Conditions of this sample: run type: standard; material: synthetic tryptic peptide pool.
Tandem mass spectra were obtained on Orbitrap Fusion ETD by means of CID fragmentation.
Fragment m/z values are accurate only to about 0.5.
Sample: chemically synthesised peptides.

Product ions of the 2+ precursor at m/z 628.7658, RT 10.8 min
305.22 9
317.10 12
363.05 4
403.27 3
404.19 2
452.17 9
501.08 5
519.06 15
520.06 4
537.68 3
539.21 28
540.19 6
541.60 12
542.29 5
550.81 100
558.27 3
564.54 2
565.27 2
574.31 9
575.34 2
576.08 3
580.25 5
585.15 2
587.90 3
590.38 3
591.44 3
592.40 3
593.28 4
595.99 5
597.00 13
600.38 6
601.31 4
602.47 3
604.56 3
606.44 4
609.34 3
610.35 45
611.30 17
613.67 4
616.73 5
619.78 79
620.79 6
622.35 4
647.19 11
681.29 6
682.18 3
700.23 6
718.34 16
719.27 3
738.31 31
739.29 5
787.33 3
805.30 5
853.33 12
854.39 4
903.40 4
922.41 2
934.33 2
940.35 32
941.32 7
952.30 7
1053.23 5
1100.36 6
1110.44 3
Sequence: GVC[Carbamidomethyl]SDGAASM[Oxidation]TGK
How sure: 99%
Chemical formula: C47H81N15O21S2 | Precursor mass error: -0.2 ppm | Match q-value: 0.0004 | Peptide ends: one end was not made by the enzyme
Fragment assignments: 305.22 = y3; 317.10 = b3; 452.17 = y4; 501.08 = b5-H2O; 519.06 = b5; 520.06 = b5 M+1; 539.21 = y5; 540.19 = y5 M+1; 541.60 = y11-H2O²⁺; 550.81 = y11²⁺; 576.08 = b6; 593.28 = y6-NH3; 610.35 = y6; 611.30 = y6 M+1; 619.78 = prec-H2O²⁺; 647.19 = b7; 681.29 = y7; 682.18 = y7 M+1; 700.23 = b8-H2O; 718.34 = b8; 719.27 = b8 M+1; 738.31 = y8; 739.29 = y8 M+1; 787.33 = b9-H2O; 805.30 = b9; 853.33 = y9; 854.39 = y9 M+1; 922.41 = y10-H2O; 934.33 = b10-H2O; 940.35 = y10; 941.32 = y10 M+1; 952.30 = b10; 1100.36 = y11; 1110.44 = b12